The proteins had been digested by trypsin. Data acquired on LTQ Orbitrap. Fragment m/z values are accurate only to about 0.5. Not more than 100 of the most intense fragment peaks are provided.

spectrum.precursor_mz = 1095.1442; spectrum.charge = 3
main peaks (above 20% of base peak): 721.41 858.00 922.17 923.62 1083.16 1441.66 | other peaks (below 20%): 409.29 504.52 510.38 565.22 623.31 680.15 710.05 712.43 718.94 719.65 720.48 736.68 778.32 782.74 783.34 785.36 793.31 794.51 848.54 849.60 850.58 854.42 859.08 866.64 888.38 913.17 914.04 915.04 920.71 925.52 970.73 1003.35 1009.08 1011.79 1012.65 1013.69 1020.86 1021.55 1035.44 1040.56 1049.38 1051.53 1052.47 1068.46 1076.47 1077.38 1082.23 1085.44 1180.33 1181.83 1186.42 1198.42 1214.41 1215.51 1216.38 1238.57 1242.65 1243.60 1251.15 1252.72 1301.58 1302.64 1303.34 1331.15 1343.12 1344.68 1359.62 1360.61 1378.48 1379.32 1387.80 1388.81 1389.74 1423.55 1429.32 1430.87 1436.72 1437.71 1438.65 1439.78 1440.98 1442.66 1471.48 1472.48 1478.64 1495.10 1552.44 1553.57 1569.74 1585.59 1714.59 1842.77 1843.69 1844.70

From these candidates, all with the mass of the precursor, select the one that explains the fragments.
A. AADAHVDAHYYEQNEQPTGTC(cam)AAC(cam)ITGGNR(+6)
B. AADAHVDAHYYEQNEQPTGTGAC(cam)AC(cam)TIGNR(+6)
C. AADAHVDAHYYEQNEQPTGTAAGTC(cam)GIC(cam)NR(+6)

A
The number of matched b and y ions is 45 for A, 33 for B and 33 for C.

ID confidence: 0.99
Assignments: 409.29 is y(4), 510.38 is y(5), 565.22 is b(6), 623.31 is y(6), 680.15 is b(7), 721.41 is y(14)++, 783.34 is y(7), 785.36 is y(15)++, 793.31 is b(14)++, 854.42 is y(8), 858.00 is b(15)++, 888.38 is b(9), 913.17 is b(16)-H2O++, 922.17 is b(16)++, 925.52 is y(9), 1020.86 is b(18)++, 1049.38 is b(19)++, 1051.53 is b(10), 1068.46 is y(10)-NH3, 1085.44 is y(10), 1186.42 is y(11), 1198.42 is y(21)++, 1214.41 is b(11), 1215.51 is b(22)++, 1243.60 is y(12), 1251.15 is b(23)++, 1331.15 is b(24)++, 1344.68 is y(13), 1387.80 is b(25)++, 1429.32 is b(26)-H2O++, 1441.66 is y(14), 1442.66 is y(14) iso1, 1471.48 is b(13), 1472.48 is b(13) iso1, 1495.10 is b(28)++, 1552.44 is b(29)++, 1569.74 is y(15), 1585.59 is b(14), 1714.59 is b(15), 1842.77 is b(16), 1843.69 is b(16) iso1